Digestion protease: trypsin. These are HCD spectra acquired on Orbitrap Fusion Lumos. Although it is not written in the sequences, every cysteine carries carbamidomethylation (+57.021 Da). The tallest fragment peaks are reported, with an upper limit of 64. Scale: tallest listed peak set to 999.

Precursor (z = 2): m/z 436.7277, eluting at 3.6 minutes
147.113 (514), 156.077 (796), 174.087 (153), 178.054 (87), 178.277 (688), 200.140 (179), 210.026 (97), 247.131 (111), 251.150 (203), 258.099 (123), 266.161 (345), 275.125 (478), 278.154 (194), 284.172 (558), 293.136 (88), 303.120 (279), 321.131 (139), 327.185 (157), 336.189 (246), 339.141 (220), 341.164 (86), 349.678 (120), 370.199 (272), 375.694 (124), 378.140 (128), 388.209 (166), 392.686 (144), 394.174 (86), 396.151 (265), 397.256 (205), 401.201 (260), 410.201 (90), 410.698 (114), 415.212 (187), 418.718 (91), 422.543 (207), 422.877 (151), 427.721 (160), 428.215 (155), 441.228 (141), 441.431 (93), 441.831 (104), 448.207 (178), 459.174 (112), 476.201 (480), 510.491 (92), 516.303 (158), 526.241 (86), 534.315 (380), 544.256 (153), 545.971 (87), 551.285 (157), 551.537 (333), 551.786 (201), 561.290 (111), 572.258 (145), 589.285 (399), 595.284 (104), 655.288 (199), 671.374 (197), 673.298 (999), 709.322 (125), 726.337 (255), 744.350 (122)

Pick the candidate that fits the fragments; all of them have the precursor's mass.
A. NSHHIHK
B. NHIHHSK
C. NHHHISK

Option A: NSHHIHK. b and y ion matches: 10 for A, 2 for B and 2 for C.

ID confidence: near certain
Annotated peaks: 147.11 y1, 174.09 a2, 266.16 y2-H2O, 284.17 y2, 321.13 b3-H2O, 336.19 y5++, 339.14 b3, 388.21 internal HHI, 397.26 y3, 427.72 p-H2O++, 428.22 p-NH3++, 448.21 a4, 459.17 b4-NH3, 476.20 b4, 516.30 y4-H2O, 534.32 y4, 561.29 a5, 572.26 b5-NH3, 589.29 b5, 671.37 y5, 709.32 b6-NH3, 726.34 b6